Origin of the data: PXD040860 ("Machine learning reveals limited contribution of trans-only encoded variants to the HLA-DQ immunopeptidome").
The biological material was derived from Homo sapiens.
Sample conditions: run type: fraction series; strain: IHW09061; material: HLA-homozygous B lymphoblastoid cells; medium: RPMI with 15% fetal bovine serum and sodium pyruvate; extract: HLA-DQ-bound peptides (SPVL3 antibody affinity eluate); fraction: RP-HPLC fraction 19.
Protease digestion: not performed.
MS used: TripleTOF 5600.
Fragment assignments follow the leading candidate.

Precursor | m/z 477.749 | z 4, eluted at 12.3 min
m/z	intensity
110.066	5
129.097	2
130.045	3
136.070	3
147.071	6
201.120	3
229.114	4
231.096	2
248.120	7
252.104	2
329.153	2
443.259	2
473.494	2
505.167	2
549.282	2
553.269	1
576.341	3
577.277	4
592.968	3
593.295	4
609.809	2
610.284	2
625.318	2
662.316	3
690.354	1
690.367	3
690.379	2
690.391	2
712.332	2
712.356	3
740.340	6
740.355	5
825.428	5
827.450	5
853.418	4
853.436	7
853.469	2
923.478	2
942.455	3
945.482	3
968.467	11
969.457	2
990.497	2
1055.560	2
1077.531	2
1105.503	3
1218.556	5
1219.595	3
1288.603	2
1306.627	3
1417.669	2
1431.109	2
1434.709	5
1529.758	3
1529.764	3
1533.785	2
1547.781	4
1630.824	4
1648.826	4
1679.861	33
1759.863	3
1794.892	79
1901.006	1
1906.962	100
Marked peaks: 147.071 (y1), 248.120 (y2), 576.341 (y5), 690.379 (y6), 827.450 (y7), 942.455 (y8), 1055.560 (y9), 1679.861 (y14), 1794.892 (y15), 229.114 (b2), 690.354 (b6), 853.418 (b7), 1218.556 (b10), 609.809 (b10++), 1547.781 (b13), 130.045 (y1-NH3), 231.096 (y2-NH3), 1529.758 (b13-H2O), 201.120 (a2), 825.428 (a7), 473.494 (parent-NH3++++), 329.153 (DGR internal), 443.259 (NSKI internal)
Proposed peptide: LDGRTFYIDHNSKITQ [near certain, 99%]
PTMs: none; Molecular formula: C84H130N24O27; Calculated mass: 1906.9537 Da; Matched intensity: 45%; From protein: E3 ubiquitin-protein ligase NEDD4-like (NEDD4L, Q96PU5); Species: Homo sapiens; Precursor neutral mass: 1906.967 Da; Stretches of unproven order: G3-F6, S12-K13